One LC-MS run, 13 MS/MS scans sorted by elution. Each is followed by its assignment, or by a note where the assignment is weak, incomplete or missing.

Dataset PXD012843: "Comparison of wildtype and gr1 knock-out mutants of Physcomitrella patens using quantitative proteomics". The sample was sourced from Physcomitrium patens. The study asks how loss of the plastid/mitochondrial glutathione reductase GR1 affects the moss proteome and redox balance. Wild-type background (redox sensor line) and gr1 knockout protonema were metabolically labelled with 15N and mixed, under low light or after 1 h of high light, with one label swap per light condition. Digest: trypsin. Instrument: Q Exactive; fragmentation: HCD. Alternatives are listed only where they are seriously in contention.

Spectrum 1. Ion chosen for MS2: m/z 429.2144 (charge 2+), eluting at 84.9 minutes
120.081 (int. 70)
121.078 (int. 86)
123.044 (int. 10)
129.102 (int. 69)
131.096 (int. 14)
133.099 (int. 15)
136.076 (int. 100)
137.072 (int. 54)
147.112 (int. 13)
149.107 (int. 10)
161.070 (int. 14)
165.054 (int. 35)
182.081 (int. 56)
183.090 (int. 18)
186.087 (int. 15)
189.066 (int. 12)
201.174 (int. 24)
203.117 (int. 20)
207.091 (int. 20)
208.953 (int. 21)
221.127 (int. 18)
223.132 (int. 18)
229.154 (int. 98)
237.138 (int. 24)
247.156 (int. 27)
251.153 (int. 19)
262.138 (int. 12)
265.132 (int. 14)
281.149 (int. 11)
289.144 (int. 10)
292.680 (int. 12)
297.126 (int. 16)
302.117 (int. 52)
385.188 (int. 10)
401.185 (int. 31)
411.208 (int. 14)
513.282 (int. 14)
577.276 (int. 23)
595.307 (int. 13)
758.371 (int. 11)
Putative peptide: KFPGM(+15.99)VY (outside chance)
Observed mass: 856.414 Da
Labelled peaks: imm(F) (120.081) | imm(Y) (136.076) | y1 (182.081) | y2 (281.149) | b5(2+) (289.144) | internal-PGM(+15.99) (302.117) | internal-PGM(+15.99)V (401.185) | b5-CH4SO (513.282) | b5 (577.276)

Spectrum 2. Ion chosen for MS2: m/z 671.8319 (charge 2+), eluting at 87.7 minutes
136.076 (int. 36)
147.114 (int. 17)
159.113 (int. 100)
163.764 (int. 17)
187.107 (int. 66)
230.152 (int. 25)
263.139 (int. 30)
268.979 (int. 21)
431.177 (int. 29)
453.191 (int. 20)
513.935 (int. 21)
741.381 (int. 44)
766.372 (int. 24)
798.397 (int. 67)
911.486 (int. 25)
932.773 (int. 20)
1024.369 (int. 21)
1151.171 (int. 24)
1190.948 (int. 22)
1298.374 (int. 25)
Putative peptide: SVEDLGPPEEAAK selected as M+1 (probable)
Intensity explained: 53%
Observed mass: 1341.649 Da (M+1 peak)
Labelled peaks: y1 (147.114) | a2 (159.113) | b2 (187.107) | b4 (431.177) | y7 (741.381) | y8 (798.397) | y9 (911.486)

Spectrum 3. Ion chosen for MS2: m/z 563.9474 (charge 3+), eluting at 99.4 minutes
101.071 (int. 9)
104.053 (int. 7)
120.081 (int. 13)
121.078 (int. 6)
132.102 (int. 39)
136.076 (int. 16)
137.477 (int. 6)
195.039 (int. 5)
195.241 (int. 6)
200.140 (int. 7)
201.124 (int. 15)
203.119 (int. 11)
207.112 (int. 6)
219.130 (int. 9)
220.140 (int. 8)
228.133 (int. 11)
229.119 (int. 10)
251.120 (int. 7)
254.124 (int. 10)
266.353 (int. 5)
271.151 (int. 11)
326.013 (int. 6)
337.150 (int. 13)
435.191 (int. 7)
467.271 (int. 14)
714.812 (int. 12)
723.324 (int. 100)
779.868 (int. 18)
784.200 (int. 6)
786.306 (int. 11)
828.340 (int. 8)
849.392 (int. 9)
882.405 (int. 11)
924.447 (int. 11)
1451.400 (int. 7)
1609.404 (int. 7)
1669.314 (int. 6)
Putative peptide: NRPVQGDDERYDLL (probable)
Intensity explained: 62%
Observed mass: 1688.820 Da
Cleavage: one end was not made by the enzyme
Labelled peaks: imm(Q) (101.071) | y1 (132.102) | imm(Y) (136.076) | internal-VQ-CO (200.140) | internal-DL-CO (201.124) | internal-VQ (228.133) | internal-DL (229.119) | b2-NH3 (254.124) | b2 (271.151) | b4 (467.271) | b12-NH3(2+) (714.812) | b12(2+) (723.324) | b13(2+) (779.868) | b8 (882.405)

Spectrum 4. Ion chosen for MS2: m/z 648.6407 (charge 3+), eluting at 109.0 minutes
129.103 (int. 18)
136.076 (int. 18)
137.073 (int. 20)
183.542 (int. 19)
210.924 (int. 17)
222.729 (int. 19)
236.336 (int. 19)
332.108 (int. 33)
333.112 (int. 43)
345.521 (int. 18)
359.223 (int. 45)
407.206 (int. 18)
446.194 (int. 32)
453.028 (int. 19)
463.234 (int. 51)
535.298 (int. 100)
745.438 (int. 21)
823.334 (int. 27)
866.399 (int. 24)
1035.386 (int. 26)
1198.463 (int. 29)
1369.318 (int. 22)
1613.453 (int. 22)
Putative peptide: IHVANPIVEM(+15.99)DGDEMTR selected as M+1 (favoured)
Observed mass: 1942.900 Da (M+1 peak)
Labelled peaks: y3 (407.206) | b5 (535.298) | b7 (745.438) | y7 (823.334) | y10 (1198.463)

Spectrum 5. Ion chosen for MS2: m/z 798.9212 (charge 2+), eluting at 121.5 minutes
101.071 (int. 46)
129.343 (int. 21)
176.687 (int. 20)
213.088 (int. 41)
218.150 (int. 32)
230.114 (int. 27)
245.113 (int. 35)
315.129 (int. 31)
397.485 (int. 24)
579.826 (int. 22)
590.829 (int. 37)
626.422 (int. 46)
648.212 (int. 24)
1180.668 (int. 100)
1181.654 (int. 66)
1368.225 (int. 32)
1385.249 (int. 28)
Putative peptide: ADQTPDVQDPVVLAK selected as M+1 (probable)
Intensity explained: 46%
Observed mass: 1595.828 Da (M+1 peak)
Labelled peaks: imm(Q) (101.071) | y2 (218.150) | b3 (315.129) | y11(2+) (590.829) | y6 (626.422) | y11 (1180.668)

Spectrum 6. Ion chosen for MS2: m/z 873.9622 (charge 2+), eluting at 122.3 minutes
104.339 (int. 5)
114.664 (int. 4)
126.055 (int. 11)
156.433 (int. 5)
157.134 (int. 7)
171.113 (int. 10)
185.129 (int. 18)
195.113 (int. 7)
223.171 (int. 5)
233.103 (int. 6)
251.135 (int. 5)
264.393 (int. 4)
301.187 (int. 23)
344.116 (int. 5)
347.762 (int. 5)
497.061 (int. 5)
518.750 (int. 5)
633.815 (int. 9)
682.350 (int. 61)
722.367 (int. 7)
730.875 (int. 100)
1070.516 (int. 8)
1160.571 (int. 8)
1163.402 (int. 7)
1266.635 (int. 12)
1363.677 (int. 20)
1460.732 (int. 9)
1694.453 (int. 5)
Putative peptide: AITPPPVNELNSPDGPK selected as M+1 (probable)
Intensity explained: 75%
Observed mass: 1745.910 Da (M+1 peak)
Labelled peaks: a2 (157.134) | b2 (185.129) | internal-PP (195.113) | y3 (301.187) | y12(2+) (633.815) | y13(2+) (682.350) | y14-NH3(2+) (722.367) | y14(2+) (730.875) | y10 (1070.516) | y12 (1266.635) | y13 (1363.677) | y14 (1460.732)

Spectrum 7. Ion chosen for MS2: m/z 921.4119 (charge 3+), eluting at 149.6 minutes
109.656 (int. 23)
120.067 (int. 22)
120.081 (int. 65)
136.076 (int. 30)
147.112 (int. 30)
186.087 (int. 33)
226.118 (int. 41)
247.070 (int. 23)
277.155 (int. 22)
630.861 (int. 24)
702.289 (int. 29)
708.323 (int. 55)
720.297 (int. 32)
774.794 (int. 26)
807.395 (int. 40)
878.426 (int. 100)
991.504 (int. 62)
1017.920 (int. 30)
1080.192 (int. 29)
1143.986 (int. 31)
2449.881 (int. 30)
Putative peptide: TASC(+57.02)GATAC(+57.02)VNTFGDEQLAVDM(+15.99)LADK selected as M+1 (uncertain)
Observed mass: 2761.214 Da (M+1 peak)
Labelled peaks: imm(F) (120.081) | y1 (147.112) | b8-H2O (702.289) | y6 (708.323) | b8 (720.297) | y7 (807.395) | y8 (878.426) | y9 (991.504)

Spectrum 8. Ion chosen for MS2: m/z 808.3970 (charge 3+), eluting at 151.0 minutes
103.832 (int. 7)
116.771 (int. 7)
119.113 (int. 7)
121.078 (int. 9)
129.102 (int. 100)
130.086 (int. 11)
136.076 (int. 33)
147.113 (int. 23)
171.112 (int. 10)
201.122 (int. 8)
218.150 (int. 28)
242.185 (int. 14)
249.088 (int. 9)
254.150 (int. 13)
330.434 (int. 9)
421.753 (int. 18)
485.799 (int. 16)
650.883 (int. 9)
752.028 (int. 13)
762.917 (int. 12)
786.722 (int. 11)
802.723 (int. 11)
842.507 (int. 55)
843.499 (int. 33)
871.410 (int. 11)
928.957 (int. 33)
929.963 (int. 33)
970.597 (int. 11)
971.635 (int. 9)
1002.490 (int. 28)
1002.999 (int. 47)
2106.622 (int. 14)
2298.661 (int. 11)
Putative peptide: LGTM(+15.99)FGC(+57.02)DYYDIKPDLVTVAK selected as M+1 (probable)
Intensity explained: 72%
Observed mass: 2422.169 Da (M+1 peak)
Labelled peaks: y1-H2O (129.102) | y1-NH3 (130.086) | imm(Y) (136.076) | y1 (147.113) | b2 (171.112) | y2-NH3 (201.122) | y2 (218.150) | internal-IK (242.185) | internal-TM(+15.99) (249.088) | b3-H2O (254.150) | y8(2+) (421.753) | y9(2+) (485.799) | y13(2+) (762.917) | precursor-CH4SO(3+) (786.722) | y8 (842.507) | y16(2+) (928.957) | y9 (970.597) | y17(2+) (1002.490) | y17(2+) M+1 (1002.999)

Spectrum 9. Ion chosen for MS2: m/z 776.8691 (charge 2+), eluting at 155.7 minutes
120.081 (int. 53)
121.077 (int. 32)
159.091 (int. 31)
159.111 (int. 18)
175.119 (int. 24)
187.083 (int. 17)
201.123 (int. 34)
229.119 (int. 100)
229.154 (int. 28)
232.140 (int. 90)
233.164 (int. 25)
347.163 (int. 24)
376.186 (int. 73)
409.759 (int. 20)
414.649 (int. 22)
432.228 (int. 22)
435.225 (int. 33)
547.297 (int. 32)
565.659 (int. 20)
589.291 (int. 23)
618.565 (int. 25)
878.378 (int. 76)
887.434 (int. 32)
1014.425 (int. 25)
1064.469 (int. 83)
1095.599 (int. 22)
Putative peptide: VEFLWSSDEIN(+0.98)GR (secure)
Intensity explained: 62%
Observed mass: 1551.724 Da
Labelled peaks: imm(F) (120.081) | imm(W) (159.091) | y1 (175.119) | a2 (201.123) | b2 (229.119) | y2 (232.140) | y3 (347.163) | b3 (376.186) | y5 (589.291) | y8 (878.378) | y9 (1064.469)

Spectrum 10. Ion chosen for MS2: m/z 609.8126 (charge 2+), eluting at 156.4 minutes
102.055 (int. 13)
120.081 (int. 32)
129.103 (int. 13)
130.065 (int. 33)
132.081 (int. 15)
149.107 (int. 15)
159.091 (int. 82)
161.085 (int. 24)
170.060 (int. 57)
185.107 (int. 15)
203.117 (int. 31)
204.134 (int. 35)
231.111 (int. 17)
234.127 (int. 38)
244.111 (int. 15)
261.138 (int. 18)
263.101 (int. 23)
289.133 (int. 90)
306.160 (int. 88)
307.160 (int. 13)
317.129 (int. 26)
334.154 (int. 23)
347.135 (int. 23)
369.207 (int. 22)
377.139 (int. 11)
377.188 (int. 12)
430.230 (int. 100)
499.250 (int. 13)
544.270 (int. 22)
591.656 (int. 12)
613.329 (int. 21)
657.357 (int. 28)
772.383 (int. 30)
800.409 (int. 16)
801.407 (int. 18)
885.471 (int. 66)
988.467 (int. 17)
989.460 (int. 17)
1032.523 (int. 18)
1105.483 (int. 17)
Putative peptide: WFLDINPEGK (secure)
Intensity explained: 45%
Observed mass: 1217.611 Da
Cleavage: one end was not made by the enzyme
Labelled peaks: imm(E) (102.055) | imm(F) (120.081) | y1-H2O (129.103) | imm(W) (159.091) | y2 (204.134) | a2 (306.160) | b2 (334.154) | y4 (430.230) | y5 (544.270) | y6 (657.357) | y7 (772.383) | y8 (885.471)

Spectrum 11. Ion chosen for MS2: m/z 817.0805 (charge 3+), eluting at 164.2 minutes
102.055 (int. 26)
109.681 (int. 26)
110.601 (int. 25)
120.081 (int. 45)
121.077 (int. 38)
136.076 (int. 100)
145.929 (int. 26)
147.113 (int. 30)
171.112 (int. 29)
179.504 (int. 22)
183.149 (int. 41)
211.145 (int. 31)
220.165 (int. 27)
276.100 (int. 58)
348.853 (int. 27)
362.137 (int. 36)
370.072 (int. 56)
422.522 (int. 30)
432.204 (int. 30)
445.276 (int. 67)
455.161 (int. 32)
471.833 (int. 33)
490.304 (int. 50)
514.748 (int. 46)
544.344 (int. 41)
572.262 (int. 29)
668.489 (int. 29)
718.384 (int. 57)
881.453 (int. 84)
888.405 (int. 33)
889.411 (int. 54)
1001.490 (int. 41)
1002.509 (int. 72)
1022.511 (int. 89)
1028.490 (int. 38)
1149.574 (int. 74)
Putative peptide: RGYEVLYM(+15.99)VDAIDEYAVGQLK selected as M+1 (probable)
Intensity explained: 39%
Observed mass: 2448.220 Da (M+1 peak)
Labelled peaks: imm(E) (102.055) | imm(Y) (136.076) | y1 (147.113) | internal-M(+15.99)VD (362.137) | y4 (445.276) | b8(2+) (514.748) | y5 (544.344) | b6 (718.384) | b7 (881.453) | y9 (1022.511) | b8 (1028.490)

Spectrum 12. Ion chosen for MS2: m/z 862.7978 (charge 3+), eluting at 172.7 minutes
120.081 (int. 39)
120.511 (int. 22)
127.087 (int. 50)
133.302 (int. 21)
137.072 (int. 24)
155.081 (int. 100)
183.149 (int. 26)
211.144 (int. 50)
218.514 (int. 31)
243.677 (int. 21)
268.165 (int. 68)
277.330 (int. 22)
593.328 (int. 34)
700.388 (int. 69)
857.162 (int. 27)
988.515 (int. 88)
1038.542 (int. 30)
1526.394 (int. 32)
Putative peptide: GPLLETPIVSEEGLEALHPIDLDK selected as M+1 (uncertain)
Observed mass: 2585.372 Da (M+1 peak)
Labelled peaks: a2 (127.087) | b2-H2O (137.072) | b2 (155.081) | internal-PL-CO (183.149) | internal-PL (211.144) | b3 (268.165) | b6-H2O (593.328) | y6 (700.388) | y19(2+) (1038.542)

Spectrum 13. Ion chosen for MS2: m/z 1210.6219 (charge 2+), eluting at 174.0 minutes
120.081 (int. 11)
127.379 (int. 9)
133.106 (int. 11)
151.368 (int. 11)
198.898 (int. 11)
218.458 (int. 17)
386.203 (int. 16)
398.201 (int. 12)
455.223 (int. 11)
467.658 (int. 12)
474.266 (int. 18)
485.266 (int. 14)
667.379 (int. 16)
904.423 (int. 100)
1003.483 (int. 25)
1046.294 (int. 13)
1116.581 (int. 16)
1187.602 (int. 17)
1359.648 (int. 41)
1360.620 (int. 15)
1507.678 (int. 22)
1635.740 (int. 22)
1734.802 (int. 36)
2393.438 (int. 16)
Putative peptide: LGSQVTVVEFGDAIVPSMDAEVR selected as M+1 (probable)
Intensity explained: 67%
Observed mass: 2419.229 Da (M+1 peak)
Labelled peaks: imm(F) (120.081) | b4 (386.203) | y4 (474.266) | b5 (485.266) | b7-H2O (667.379) | y8 (904.423) | y9 (1003.483) | y10 (1116.581) | y11 (1187.602) | y13 (1359.648) | y15 (1635.740) | y16 (1734.802)